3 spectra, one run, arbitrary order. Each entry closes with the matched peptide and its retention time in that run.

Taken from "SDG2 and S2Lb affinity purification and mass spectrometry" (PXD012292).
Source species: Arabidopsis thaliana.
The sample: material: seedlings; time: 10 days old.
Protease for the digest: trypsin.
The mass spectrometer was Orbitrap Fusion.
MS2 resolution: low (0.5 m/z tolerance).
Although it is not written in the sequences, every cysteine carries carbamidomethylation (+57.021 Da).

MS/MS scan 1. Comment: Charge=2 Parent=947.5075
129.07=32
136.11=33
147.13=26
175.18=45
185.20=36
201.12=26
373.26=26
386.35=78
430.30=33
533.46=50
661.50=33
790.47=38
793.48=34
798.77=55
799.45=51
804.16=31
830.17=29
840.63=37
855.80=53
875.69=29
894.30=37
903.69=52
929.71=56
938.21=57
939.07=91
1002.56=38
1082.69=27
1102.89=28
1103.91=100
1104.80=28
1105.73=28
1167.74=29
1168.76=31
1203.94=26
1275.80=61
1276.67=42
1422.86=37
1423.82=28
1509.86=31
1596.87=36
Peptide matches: {"ALISSFGSEVIEKFPNR": "99%"}
Annotation:
129.07=32 ?
136.11=33 ?
147.13=26 ?
175.18=45 y(1)
185.20=36 b(2)
201.12=26 ?
373.26=26 ?
386.35=78 y(3)
430.30=33 ?
533.46=50 y(4)
661.50=33 y(5)
790.47=38 y(6)
793.48=34 ?
798.77=55 ?
799.45=51 ?
804.16=31 ?
830.17=29 ?
840.63=37 ?
855.80=53 y(15)²⁺
875.69=29 ?
894.30=37 ?
903.69=52 y(7)
929.71=56 ?
938.21=57 ?
939.07=91 ?
1002.56=38 y(8)
1082.69=27 ?
1102.89=28 ?
1103.91=100 ?
1104.80=28 ?
1105.73=28 ?
1167.74=29 ?
1168.76=31 ?
1203.94=26 ?
1275.80=61 y(11)
1276.67=42 y(11) M+1
1422.86=37 y(12)
1423.82=28 y(12) M+1
1509.86=31 y(13)
1596.87=36 y(14)
RT: 68.0 min

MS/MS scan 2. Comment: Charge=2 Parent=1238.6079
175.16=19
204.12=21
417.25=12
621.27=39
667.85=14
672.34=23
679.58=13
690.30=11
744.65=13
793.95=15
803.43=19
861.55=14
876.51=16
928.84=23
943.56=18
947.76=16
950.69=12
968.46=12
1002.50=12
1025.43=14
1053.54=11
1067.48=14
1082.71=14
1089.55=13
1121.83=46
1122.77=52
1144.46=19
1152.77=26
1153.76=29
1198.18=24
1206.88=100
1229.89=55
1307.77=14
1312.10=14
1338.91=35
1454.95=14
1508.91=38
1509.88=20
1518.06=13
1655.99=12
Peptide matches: {"[+42.0106]-M[+15.9949]ETNSSLFGLVSPSSHDLVIER": "99%"}
Annotation:
175.16=19 y(1)
204.12=21 ?
417.25=12 y(3)
621.27=39 b(5)
667.85=14 ?
672.34=23 ?
679.58=13 ?
690.30=11 b(6)-H2O
744.65=13 y(6)
793.95=15 ?
803.43=19 b(7)-H2O
861.55=14 ?
876.51=16 ?
928.84=23 y(17)²⁺
943.56=18 ?
947.76=16 ?
950.69=12 y(8)-H2O or b(8)-H2O
968.46=12 b(8)
1002.50=12 ?
1025.43=14 b(9)
1053.54=11 ?
1067.48=14 ?
1082.71=14 ?
1089.55=13 ?
1121.83=46 ?
1122.77=52 ?
1144.46=19 y(21)²⁺
1152.77=26 y(10)
1153.76=29 ?
1198.18=24 ?
1206.88=100 ?
1229.89=55 prec-H2O²⁺
1307.77=14 b(12)-NH3
1312.10=14 ?
1338.91=35 y(12)
1454.95=14 ?
1508.91=38 y(14)
1509.88=20 y(14) M+1
1518.06=13 ?
1655.99=12 y(15)
RT: 91.2 min

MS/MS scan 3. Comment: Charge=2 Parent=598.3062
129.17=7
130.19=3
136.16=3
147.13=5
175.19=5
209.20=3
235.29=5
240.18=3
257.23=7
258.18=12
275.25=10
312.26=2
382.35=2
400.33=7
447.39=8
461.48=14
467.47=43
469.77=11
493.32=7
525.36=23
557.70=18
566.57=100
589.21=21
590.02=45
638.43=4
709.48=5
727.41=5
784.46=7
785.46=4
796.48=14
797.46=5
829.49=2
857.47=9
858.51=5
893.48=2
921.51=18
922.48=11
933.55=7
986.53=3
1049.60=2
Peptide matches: {"RYM[+15.9949]FIGHQK": "99%"}
Annotation:
129.17=7 ?
130.19=3 ?
136.16=3 Imm-Y
147.13=5 y(1)
175.19=5 ?
209.20=3 ?
235.29=5 y(4)²⁺
240.18=3 ?
257.23=7 y(2)-H2O
258.18=12 y(2)-NH3
275.25=10 y(2)
312.26=2 ?
382.35=2 ?
400.33=7 ?
447.39=8 ?
461.48=14 b(7)²⁺
467.47=43 b(3)
469.77=11 ?
493.32=7 ?
525.36=23 b(8)²⁺
557.70=18 ?
566.57=100 ?
589.21=21 prec-H2O²⁺
590.02=45 ?
638.43=4 ?
709.48=5 b(5)-H2O
727.41=5 b(5)
784.46=7 b(6)
785.46=4 b(6) M+1
796.48=14 ?
797.46=5 ?
829.49=2 ?
857.47=9 ?
858.51=5 ?
893.48=2 a(7)
921.51=18 b(7)
922.48=11 b(7) M+1
933.55=7 ?
986.53=3 ?
1049.60=2 b(8)
RT: 17.2 min